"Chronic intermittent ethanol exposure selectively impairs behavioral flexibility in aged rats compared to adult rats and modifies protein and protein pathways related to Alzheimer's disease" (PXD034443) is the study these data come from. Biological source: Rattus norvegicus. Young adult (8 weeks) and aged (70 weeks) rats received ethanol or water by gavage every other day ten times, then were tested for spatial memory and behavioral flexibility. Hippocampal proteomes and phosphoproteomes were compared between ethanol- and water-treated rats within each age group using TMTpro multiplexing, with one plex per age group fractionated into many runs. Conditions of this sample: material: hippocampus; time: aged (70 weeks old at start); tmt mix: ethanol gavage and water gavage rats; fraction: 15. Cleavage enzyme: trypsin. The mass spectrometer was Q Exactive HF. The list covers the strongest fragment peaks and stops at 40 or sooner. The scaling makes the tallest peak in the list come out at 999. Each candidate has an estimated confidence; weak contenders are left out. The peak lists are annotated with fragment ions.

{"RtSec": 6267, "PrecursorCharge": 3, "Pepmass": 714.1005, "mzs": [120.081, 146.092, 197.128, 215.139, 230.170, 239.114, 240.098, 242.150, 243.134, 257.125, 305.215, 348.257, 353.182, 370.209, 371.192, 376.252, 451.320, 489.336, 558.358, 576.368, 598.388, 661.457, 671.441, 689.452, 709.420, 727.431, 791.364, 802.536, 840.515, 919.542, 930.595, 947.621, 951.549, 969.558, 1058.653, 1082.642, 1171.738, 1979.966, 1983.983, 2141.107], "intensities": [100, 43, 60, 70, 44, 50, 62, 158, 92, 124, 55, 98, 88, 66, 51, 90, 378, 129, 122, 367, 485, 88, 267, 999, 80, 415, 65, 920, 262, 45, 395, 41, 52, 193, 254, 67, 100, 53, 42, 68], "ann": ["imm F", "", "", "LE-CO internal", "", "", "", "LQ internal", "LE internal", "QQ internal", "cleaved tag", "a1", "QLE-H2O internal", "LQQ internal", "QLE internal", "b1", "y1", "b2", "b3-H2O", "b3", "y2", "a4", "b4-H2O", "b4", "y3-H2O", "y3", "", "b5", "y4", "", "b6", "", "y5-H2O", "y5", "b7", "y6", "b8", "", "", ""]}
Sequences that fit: {"[TMTpro]-AISILQQLEIEFK[TMTpro]": 0.99}
Mass error: -0.2 ppm | Explained intensity: 92% | Bond coverage: 12 of 12 | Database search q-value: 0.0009 | Specificity: one end was not made by the enzyme